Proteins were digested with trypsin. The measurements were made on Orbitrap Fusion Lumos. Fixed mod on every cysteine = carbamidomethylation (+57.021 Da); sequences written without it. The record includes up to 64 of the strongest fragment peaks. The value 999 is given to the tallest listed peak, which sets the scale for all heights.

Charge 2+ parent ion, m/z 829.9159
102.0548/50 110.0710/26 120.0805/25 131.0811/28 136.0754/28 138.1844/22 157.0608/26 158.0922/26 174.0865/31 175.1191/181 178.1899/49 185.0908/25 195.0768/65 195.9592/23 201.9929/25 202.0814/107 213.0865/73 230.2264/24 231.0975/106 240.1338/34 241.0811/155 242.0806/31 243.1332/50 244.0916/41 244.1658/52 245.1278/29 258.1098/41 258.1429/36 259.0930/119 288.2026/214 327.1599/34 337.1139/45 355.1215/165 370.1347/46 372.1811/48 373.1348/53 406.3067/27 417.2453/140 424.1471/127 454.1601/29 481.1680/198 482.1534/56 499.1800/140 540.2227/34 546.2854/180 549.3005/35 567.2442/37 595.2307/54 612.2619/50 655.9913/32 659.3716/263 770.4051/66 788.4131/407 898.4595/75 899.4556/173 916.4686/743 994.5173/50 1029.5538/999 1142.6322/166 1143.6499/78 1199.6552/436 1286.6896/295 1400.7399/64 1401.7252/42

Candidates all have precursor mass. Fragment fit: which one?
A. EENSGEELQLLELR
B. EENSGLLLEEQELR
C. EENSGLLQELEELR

C
Matching the b and y ions to the spectrum gives 9 for A, 11 for B and 14 for C.

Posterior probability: 0.99
Identified fragments:
a1	102.0548
y1-NH3	158.0922
int(NS-CO)	174.0865
y1	175.1191
int(NS)	202.0814
a2	231.0975
int(SGL-H2O)	240.1338
b2-H2O	241.0811
int(EL)	243.1332
int(EN)	244.0916
int(QE)	258.1098
int(SGL)	258.1429
b2	259.0930
y2	288.2026
b3-H2O	355.1215
b3	373.1348
y3	417.2453
b5-H2O	499.1800
y4	546.2854
b6-H2O	612.2619
y5	659.3716
y6-H2O	770.4051
y6	788.4131
y7-H2O	898.4595
y7-NH3	899.4556
y7	916.4686
y8	1029.5538
y9	1142.6322
y10	1199.6552
y11	1286.6896
y12	1400.7399